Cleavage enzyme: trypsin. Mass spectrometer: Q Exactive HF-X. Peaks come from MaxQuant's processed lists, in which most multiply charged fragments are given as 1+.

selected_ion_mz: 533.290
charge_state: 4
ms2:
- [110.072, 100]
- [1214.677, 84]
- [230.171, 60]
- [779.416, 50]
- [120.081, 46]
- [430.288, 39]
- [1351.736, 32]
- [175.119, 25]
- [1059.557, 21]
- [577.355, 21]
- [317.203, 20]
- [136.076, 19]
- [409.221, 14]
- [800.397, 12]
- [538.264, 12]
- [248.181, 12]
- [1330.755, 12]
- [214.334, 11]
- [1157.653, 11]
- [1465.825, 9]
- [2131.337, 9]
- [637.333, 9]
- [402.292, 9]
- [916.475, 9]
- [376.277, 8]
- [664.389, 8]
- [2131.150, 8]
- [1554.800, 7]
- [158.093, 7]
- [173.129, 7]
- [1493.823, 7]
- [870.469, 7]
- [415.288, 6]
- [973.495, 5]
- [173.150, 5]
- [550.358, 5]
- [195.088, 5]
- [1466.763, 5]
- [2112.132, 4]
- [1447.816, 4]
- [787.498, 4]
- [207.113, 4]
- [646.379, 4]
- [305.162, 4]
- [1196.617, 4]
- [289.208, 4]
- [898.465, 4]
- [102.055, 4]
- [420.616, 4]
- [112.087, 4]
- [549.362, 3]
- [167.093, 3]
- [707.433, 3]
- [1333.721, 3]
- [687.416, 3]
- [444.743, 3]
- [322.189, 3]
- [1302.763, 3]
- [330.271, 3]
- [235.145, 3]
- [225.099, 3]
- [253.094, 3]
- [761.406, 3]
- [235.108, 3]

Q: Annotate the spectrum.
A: immonium E (102.06), immonium H (110.07), immonium R-NH3 (112.09), immonium F (120.08), immonium Y (136.08), y1-NH3 (158.09), int HG-CO (167.09), y1 (175.12), int HG (195.09), int FS-CO (207.11), int DH-CO (225.10), whole tag (230.17), int FS (235.11), int DH (253.09), a1 (289.21), y2-NH3 (305.16), b1 (317.20), y2 (322.19), a2 (402.29), y3 (409.22), int GK(tmt) (415.29), b2 (430.29), y4 (538.26), a3 (549.36), b3 (577.36), y5 (637.33), b4-H2O (646.38), b4 (664.39), b5-H2O (761.41), b5 (779.42), y6 (800.40), b6-H2O (898.47), b6 (916.48), b7 (973.50), y7 (1157.65), y8 (1214.68), a8 (1302.76), b8 (1330.76), y9-H2O (1333.72), y9 (1351.74), a9 (1465.83), y10 (1466.76), b9 (1493.82)

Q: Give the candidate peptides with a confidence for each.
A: (tmt)-SLFSDHGK(tmt)YVESFR - 0.99

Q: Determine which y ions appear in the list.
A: y1, y2, y3, y4, y5, y6, y7, y8, y9 and y10.

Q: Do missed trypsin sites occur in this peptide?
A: missed=1; after K8.

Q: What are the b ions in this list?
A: b1, b2, b3, b4, b5, b6, b7, b8 and b9.

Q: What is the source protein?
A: Histamine N-methyltransferase (HNMT, P50135), residues 7 to 20.